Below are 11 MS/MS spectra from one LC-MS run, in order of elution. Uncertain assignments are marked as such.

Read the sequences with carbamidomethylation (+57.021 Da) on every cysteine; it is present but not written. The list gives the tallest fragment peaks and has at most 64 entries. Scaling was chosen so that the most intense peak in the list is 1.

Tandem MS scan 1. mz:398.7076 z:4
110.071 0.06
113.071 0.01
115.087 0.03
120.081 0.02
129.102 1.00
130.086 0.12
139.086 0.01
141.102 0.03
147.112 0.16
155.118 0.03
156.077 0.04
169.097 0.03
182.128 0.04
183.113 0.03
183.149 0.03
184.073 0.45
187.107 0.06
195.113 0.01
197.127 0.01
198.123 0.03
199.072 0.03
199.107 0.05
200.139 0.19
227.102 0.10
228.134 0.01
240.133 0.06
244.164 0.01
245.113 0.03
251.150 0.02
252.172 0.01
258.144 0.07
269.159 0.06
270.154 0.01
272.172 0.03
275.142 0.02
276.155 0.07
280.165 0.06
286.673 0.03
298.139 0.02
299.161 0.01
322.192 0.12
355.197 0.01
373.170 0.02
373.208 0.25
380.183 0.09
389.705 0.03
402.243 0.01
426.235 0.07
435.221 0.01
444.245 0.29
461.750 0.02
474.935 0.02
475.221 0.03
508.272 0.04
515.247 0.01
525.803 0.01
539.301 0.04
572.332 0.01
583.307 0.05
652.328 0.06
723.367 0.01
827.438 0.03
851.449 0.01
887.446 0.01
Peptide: unknown

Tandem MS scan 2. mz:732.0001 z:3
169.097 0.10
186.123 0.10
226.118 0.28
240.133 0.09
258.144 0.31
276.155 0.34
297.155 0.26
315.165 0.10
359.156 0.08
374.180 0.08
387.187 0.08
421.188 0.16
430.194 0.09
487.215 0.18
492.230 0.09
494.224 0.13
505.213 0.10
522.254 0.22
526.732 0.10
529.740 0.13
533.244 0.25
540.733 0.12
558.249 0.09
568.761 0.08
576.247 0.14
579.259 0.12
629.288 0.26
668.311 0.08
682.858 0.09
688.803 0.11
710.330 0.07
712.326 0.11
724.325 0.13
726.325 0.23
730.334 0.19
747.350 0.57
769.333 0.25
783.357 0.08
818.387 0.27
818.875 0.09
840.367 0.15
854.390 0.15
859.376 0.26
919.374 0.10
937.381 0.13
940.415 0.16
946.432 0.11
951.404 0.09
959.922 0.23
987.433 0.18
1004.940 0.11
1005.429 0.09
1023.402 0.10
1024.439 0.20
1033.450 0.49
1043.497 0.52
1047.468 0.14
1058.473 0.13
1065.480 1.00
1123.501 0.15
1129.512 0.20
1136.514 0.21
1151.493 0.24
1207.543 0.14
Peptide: none found

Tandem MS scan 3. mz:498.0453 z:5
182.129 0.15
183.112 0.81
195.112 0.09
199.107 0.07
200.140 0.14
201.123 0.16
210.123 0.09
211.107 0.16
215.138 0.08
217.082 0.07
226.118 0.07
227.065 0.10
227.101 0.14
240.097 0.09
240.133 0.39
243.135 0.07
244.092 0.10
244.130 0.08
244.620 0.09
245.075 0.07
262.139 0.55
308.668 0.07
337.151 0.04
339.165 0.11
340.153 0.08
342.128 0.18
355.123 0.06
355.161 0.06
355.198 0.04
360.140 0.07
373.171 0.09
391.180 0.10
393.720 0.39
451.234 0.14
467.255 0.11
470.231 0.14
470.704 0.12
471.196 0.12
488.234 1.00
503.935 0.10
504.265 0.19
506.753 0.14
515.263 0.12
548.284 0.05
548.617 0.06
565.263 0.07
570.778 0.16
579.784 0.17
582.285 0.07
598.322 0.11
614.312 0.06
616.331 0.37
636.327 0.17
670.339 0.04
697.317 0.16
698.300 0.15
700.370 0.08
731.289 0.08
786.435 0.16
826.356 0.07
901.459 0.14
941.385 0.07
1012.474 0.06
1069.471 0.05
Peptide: QVEKN[+0.9840]DEDQKIEQDGIKPEDK [0.50]; or QVEKNDEDQKIEQDGIKPEDK isolated at M+1 [0.30]; or Q[+0.9840]VEKNDEDQKIEQDGIKPEDK [0.05]
Fragment assignments, assuming the first: 199.107 int(PE-28), 200.140 a2, 210.123 b2-18, 211.107 b2-17, 215.138 int(IE-28), 217.082 int(DE-28), 227.065 int(DE-18), 227.101 int(PE), 243.135 int(IE), 244.092 int(DQ), 244.130 y2-18, 244.620 y4^2+, 245.075 int(DE), 262.139 y2, 308.668 y5^2+, 339.165 b3-18, 340.153 b3-17, 342.128 int(PED), 355.198 int(KPE), 373.171 y3-18, 391.180 y3, 393.720 y7^2+, 451.234 y8^2+, 467.255 y12^3+, 471.196 b8-18^2+, 488.234 y4, 506.753 y9-17^2+, 515.263 y9^2+, 548.284 y14^3+, 548.617 y14^3+ iso1, 570.778 y10-18^2+, 579.784 y10^2+, 582.285 b5-18, 598.322 y5-18, 616.331 y5, 636.327 y11^2+, 697.317 b6-18, 698.300 b6-17, 700.370 y12^2+, 786.435 y7, 826.356 b7-18, 901.459 y8, 941.385 b8-18

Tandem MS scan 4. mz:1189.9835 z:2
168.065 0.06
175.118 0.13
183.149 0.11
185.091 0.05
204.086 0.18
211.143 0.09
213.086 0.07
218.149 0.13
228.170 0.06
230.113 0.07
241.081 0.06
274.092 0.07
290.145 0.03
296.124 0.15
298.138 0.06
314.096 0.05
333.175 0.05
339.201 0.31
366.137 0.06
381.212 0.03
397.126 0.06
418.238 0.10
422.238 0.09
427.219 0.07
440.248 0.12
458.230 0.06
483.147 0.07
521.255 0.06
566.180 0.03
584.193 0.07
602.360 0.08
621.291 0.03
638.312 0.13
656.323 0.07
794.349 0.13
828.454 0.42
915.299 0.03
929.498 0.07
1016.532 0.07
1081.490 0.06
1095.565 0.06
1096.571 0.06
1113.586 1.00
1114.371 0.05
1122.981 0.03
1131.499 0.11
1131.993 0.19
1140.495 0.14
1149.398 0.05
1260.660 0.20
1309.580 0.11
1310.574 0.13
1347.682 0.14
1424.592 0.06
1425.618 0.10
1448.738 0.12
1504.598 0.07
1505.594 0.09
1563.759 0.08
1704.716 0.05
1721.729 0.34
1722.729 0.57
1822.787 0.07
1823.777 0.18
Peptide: DS[+79.9663]ESSNDDTSFPSTPEAIKDR isolated at M+1 [0.35]; or DSES[+79.9663]SNDDTSFPSTPEAIKDR isolated at M+1 [0.30]; or DSESS[+79.9663]NDDTSFPSTPEAIKDR isolated at M+1 [0.30]; or DS[+79.9663]ESSN[+0.9840]DDTSFPSTPEAIKDR [0.05]
Fragment assignments, assuming the first: 175.118 y1, 290.145 y2, 298.138 int(PEA), 314.096 b3-98, 418.238 y3, 602.360 y5, 828.454 y7, 929.498 y8, 1016.532 y9, 1095.565 y10-18, 1096.571 y10-18 iso1, 1113.586 y10, 1140.495 p-98^2+, 1260.660 y11, 1347.682 y12, 1448.738 y13, 1563.759 y14

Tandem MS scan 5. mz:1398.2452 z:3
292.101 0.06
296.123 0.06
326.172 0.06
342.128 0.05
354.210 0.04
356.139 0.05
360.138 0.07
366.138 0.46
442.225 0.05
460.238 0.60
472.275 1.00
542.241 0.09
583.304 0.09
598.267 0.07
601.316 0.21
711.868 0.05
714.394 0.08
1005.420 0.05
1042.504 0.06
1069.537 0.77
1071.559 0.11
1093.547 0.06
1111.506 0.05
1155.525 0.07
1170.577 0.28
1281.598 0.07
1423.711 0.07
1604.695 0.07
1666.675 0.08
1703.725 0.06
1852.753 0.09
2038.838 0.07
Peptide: ETEVTKGPAES[+79.9663]PDEGIT[+79.9663]TTEGEGECEQTPEELEPVEK isolated at M+1 [0.15]; or ETEVTKGPAES[+79.9663]PDEGITTT[+79.9663]EGEGECEQTPEELEPVEK isolated at M+1 [0.15]; or ETEVTKGPAES[+79.9663]PDEGITT[+79.9663]TEGEGECEQTPEELEPVEK isolated at M+1 [0.15]
These differ only in where the modification sits.
Fragment assignments, assuming the first: 326.172 int(EPV), 342.128 b3-18, 354.210 int(KGPA), 360.138 b3, 472.275 y4, 542.241 b5-18, 583.304 y5-18, 598.267 int(PEELE), 601.316 y5, 714.394 y6, 1042.504 b10, 1069.537 y9, 1170.577 y10

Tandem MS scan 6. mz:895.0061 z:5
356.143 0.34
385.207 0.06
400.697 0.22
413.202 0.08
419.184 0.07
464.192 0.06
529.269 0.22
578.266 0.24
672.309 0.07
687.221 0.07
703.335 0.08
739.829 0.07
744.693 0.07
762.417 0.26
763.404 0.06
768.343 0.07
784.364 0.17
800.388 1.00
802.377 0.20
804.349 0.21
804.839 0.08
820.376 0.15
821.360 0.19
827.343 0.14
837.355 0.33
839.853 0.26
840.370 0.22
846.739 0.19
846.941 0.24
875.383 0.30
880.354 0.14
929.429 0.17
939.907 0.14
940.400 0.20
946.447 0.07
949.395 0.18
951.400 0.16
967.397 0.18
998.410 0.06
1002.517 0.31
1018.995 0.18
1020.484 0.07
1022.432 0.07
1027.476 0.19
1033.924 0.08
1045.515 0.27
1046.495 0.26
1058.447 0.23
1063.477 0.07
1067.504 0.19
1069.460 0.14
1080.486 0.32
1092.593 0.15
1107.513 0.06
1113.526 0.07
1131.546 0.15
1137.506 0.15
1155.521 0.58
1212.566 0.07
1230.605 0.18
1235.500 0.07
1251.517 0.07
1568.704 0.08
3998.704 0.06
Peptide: EFQTGKEPQPSPPAQETGYSTLAQSY[+79.9663]PSDLPEEPSSPQER isolated at M+1 [0.50]; or EFQTGKEPQPS[+79.9663]PPAQETGYSTLAQSYPSDLPEEPSSPQER isolated at M+1 [0.20]; or EFQTGKEPQPSPPAQETGYSTLAQS[+79.9663]YPSDLPEEPSSPQER isolated at M+1 [0.10]
These differ only in where the modification sits.
Fragment assignments, assuming the first: 356.143 int(PEE), 400.697 y7^2+, 413.202 int(PSDL), 529.269 y4, 578.266 y10^2+, 703.335 y6, 784.364 y14^2+, 800.388 y7, 802.377 b7-18, 820.376 b7, 929.429 y8, 946.447 b18-18^2+, 949.395 y16^2+, 1027.476 b9-18, 1080.486 b20^2+, 1137.506 y10-18, 1155.521 y10

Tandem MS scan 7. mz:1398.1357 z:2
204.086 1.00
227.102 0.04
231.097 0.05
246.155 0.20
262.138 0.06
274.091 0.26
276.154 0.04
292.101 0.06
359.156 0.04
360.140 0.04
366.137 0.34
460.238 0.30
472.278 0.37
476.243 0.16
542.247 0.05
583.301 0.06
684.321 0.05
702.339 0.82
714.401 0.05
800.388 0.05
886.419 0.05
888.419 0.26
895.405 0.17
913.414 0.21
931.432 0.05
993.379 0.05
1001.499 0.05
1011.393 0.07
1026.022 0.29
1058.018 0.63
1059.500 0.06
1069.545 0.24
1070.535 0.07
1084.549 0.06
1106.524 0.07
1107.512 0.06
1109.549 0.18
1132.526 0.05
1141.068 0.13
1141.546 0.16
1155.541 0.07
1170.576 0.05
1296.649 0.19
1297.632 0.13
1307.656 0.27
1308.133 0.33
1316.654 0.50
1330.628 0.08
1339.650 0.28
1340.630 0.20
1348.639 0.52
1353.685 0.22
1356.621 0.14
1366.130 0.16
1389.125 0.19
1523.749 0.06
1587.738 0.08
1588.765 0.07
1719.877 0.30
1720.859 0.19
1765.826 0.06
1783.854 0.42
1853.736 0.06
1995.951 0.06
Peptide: EAQSPS[+79.9663]PPHPVSM[+15.9949]GPPTLWPETEAR isolated at M+1 [0.75]; or EAQS[+79.9663]PSPPHPVSM[+15.9949]GPPTLWPETEAR isolated at M+1 [0.15]
These differ only in where the modification sits.
Fragment assignments, assuming the first: 246.155 y2, 360.140 int(ETE), 476.243 y4, 684.321 y6-18, 702.339 y6, 888.419 y7, 913.414 b9-98, 993.379 b9-18, 1001.499 y8, 1011.393 b9, 1026.022 y19-64^2+, 1058.018 y19^2+, 1084.549 y9-18, 1109.549 b11-98, 1132.526 y20-18^2+, 1141.068 y21-98^2+, 1296.649 y11, 1348.639 p-98^2+, 1353.685 y12, 1389.125 p-17^2+, 1523.749 y14-64, 1587.738 y14, 1765.826 y16-18, 1783.854 y16

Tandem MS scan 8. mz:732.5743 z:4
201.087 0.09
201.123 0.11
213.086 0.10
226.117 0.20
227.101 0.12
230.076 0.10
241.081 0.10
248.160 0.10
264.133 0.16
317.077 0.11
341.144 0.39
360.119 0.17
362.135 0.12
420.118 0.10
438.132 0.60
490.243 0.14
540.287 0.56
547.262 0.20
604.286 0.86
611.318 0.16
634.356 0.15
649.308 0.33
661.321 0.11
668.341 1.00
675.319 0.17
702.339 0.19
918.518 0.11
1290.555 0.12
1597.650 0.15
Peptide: DSS[+79.9663]PPGPRPTAFFCPQDGSLGAGGPAM[+15.9949]R isolated at M+1 [0.40]; or DS[+79.9663]SPPGPRPTAFFCPQDGSLGAGGPAM[+15.9949]R isolated at M+1 [0.10]
These differ only in where the modification sits.
Fragment assignments, assuming the first: 226.117 int(GPA), 341.144 int(PQD), 490.243 y4, 540.287 y6-64, 547.262 y5, 604.286 y6, 668.341 y8-64, 675.319 y7, 1290.555 b12, 1597.650 b14

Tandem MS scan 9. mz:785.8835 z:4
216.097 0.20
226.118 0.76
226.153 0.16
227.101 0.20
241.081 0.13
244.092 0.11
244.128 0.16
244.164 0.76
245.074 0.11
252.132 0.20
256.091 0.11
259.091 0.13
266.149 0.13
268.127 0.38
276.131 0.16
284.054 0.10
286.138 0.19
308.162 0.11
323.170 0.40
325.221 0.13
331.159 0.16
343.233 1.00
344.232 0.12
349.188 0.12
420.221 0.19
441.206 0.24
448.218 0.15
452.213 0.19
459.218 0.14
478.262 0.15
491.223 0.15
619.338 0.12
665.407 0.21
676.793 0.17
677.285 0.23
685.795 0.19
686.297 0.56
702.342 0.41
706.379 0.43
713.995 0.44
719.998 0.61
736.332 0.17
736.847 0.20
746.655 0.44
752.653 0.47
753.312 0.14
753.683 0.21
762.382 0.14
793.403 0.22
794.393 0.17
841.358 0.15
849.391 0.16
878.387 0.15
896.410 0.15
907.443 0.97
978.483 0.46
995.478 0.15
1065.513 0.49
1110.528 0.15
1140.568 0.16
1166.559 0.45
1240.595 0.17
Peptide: GSVSQPSTPS[+79.9663]PPKPTGIFQTSANSSFEPVK isolated at M+1 [0.60]; or GSVSQPST[+79.9663]PSPPKPTGIFQTSANSSFEPVK isolated at M+1 [0.20]; or GSVSQPS[+79.9663]TPSPPKPTGIFQTSANSSFEPVK isolated at M+1 [0.05]
These differ only in where the modification sits.
Fragment assignments, assuming the first: 226.118 b3-18, 244.128 b3, 268.127 int(PST-18), 286.138 int(PST), 325.221 y3-18, 331.159 b4, 343.233 y3, 441.206 b5-18, 459.218 b5, 619.338 y5, 706.379 y6, 793.403 y7, 907.443 y8, 978.483 y9, 1065.513 y10, 1166.559 y11, 1240.595 y23-17^2+

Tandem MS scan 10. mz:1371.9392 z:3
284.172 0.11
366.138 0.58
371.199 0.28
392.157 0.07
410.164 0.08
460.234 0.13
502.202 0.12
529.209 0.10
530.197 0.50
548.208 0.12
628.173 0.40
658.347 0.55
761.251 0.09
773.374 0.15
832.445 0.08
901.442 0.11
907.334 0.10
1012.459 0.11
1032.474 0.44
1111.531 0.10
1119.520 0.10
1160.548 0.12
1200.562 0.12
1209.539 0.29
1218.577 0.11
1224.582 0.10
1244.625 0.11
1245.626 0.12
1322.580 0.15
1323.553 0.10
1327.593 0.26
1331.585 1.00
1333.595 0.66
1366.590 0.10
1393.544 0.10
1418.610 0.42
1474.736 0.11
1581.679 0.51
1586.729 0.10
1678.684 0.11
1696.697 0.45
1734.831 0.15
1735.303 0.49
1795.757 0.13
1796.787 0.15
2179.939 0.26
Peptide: QS[+79.9663]PDHPTVGAGVLHITEN[+0.9840]GPTEVDYSPSDMQDSSLSHK [0.85]
Fragment assignments: 284.172 y2, 371.199 y3, 410.164 b4-98, 628.173 b5-17, 658.347 y6, 773.374 y7, 901.442 y8, 1032.474 y9, 1160.548 b23-98^2+, 1200.562 b23-18^2+, 1209.539 b23^2+, 1322.580 b13-17, 1331.585 y12, 1418.610 y13, 1581.679 y14, 1586.729 y30^2+, 1678.684 y15-18, 1696.697 y15, 1735.303 y33^2+, 1795.757 y16, 2179.939 y20

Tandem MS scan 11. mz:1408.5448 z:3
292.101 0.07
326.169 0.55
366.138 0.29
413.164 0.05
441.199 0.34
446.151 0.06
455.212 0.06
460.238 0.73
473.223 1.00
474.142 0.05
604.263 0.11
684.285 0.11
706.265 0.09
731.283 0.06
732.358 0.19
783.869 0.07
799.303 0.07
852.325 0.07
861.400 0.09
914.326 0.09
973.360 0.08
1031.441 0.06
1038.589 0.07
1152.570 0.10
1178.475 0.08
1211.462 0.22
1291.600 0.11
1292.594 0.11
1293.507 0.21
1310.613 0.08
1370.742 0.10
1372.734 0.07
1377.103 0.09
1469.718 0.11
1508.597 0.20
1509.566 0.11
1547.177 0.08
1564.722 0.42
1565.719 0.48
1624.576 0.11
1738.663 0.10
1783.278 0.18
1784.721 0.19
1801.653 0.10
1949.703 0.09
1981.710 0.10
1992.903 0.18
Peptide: FSEMM[+15.9949]NNMGGDEDVDLPEVDGADDDSQDSDDEKMPDLE isolated at M+1 [0.30]; or FSEM[+15.9949]MNNMGGDEDVDLPEVDGADDDSQDSDDEKMPDLE isolated at M+1 [0.30]; or FSEMMNNM[+15.9949]GGDEDVDLPEVDGADDDSQDSDDEKMPDLE isolated at M+1 [0.25]
These differ only in where the modification sits.
Fragment assignments, assuming the first: 326.169 int(DLP), 441.199 int(PEVD), 446.151 int(DDSQ), 455.212 y4-18, 473.223 y4, 604.263 y5, 732.358 y6, 861.400 y7, 1178.475 y10, 1211.462 y22^2+, 1293.507 y11, 1508.597 y13, 1624.576 b15-64, 1738.663 y15, 1801.653 b16, 1981.710 y18

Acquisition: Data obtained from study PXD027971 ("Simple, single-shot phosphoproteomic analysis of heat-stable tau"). Organisms in this study: Macaca mulatta and Rattus norvegicus. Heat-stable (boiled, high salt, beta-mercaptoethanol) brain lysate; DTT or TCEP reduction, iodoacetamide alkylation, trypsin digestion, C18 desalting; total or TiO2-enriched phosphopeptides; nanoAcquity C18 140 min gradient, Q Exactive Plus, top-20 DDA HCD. Sample details: material: dorsolateral prefrontal cortex; time: 19.5 years of age; age group: aged, low tau phosphorylation; extract: heat-stable fraction, TiO2 phosphopeptide enrichment. Cleaved with trypsin.